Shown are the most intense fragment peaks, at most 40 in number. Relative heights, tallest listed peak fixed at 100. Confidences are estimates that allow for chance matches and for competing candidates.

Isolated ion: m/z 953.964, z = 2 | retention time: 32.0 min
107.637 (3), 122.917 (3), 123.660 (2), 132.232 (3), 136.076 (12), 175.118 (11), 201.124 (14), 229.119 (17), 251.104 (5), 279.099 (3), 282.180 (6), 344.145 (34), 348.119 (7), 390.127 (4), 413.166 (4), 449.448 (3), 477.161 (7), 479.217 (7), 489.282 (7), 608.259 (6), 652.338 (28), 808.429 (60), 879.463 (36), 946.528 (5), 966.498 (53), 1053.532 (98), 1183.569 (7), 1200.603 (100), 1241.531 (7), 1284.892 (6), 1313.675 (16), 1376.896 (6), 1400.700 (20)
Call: VEDYSLFSSAGVYSNIR
Confidence in the match: 0.99
Competing matches: none
Chemical formula: C85H127N21O29; Explained intensity: 87%; Taxon: Acanthamoeba castellanii
Marked peaks: immonium Y 136.076 | y1 175.118 | a2 201.124 | b2 229.119 | int(YS) 251.104 | int(DY) 279.099 | b3 344.145 | y4 489.282 | y5 652.338 | y7 808.429 | y8 879.463 | y9 966.498 | y10 1053.532 | y11-NH3 1183.569 | y11 1200.603 | y12 1313.675 | y13 1400.700

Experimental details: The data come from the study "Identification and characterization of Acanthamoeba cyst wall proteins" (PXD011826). The sample was sourced from Acanthamoeba castellanii str. Neff. Proteomic identification of cyst wall proteins of Acanthamoeba castellanii from purified mature cyst walls. Biological replicates were digested in solution or in gel with trypsin or chymotrypsin and analysed by LC-MS/MS to identify lectin families. Cysts bead-beaten, cyst walls purified on Percoll gradient and membrane filtration, reduced, alkylated, trypsin or chymotrypsin digestion; C18 nanoUPLC, 2-40% ACN gradient 40 or 90 min, Q Exactive or Q Exactive HF, data-dependent. Sample details: strain: Neff; material: purified mature cyst walls. Proteins were proteolysed with trypsin.